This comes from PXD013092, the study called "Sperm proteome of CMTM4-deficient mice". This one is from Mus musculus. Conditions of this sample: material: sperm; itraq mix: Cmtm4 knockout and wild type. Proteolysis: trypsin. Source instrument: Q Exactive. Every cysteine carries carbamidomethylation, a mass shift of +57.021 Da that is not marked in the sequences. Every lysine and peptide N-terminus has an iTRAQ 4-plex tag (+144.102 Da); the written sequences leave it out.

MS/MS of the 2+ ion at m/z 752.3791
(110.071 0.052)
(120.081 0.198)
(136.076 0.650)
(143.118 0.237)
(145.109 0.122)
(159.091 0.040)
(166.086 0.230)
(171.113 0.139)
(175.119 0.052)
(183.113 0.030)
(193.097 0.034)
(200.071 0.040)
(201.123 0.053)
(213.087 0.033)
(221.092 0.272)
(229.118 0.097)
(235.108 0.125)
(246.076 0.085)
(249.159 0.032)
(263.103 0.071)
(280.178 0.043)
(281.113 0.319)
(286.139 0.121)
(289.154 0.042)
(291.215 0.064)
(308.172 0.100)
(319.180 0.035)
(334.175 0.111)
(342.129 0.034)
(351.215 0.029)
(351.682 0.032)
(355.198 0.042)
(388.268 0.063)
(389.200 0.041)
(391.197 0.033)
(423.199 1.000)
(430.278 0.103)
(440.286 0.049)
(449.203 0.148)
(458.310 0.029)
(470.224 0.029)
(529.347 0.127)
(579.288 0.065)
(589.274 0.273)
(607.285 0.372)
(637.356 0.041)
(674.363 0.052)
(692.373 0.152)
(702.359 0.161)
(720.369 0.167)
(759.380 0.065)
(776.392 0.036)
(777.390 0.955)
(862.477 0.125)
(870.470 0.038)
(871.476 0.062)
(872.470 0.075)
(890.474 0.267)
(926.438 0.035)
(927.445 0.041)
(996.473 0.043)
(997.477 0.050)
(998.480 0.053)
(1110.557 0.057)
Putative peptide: YDPSIGIYGLDF
Estimated probability: 0.99
Share of listed intensity explained: 81% | Backbone bonds with an ion: 9 of 11 | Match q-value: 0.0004 | From protein: Large ribosomal subunit protein uL5 (Rpl11, Q9CXW4) | Protein's organism: Mus musculus | Precursor neutral mass: 1502.744 Da | Specificity: one end was not made by the enzyme | Residues whose order the peaks leave open: P3-S4, Y8-G9
Assigned peaks:
(110.071 0.052) "n/a"
(120.081 0.198) "immonium F"
(136.076 0.650) "immonium Y"
(143.118 0.237) "internal-IG-CO"
(145.109 0.122) "tag ion"
(159.091 0.040) "n/a"
(166.086 0.230) "y1"
(171.113 0.139) "internal-IG"
(175.119 0.052) "n/a"
(183.113 0.030) "internal-SI-H2O"
(193.097 0.034) "internal-YG-CO"
(200.071 0.040) "n/a"
(201.123 0.053) "internal-SI"
(213.087 0.033) "internal-DP"
(221.092 0.272) "internal-YG"
(229.118 0.097) "internal-LD"
(235.108 0.125) "n/a"
(246.076 0.085) "n/a"
(249.159 0.032) "n/a"
(263.103 0.071) "y2-H2O"
(280.178 0.043) "a1"
(281.113 0.319) "y2"
(286.139 0.121) "internal-GLD"
(289.154 0.042) "n/a"
(291.215 0.064) "n/a"
(308.172 0.100) "b1"
(319.180 0.035) "n/a"
(334.175 0.111) "internal-GIY"
(342.129 0.034) "n/a"
(351.215 0.029) "n/a"
(351.682 0.032) "n/a"
(355.198 0.042) "internal-PSIG"
(388.268 0.063) "n/a"
(389.200 0.041) "n/a"
(391.197 0.033) "internal-GIYG"
(423.199 1.000) "b2"
(430.278 0.103) "n/a"
(440.286 0.049) "n/a"
(449.203 0.148) "internal-YGLD"
(458.310 0.029) "n/a"
(470.224 0.029) "n/a"
(529.347 0.127) "n/a"
(579.288 0.065) "a4"
(589.274 0.273) "b4-H2O"
(607.285 0.372) "b4"
(637.356 0.041) "n/a"
(674.363 0.052) "n/a"
(692.373 0.152) "a5"
(702.359 0.161) "b5-H2O"
(720.369 0.167) "b5"
(759.380 0.065) "b6-H2O"
(776.392 0.036) "n/a"
(777.390 0.955) "b6"
(862.477 0.125) "a7"
(870.470 0.038) "n/a"
(871.476 0.062) "n/a"
(872.470 0.075) "b7-H2O"
(890.474 0.267) "b7"
(926.438 0.035) "n/a"
(927.445 0.041) "n/a"
(996.473 0.043) "n/a"
(997.477 0.050) "n/a"
(998.480 0.053) "n/a"
(1110.557 0.057) "b9"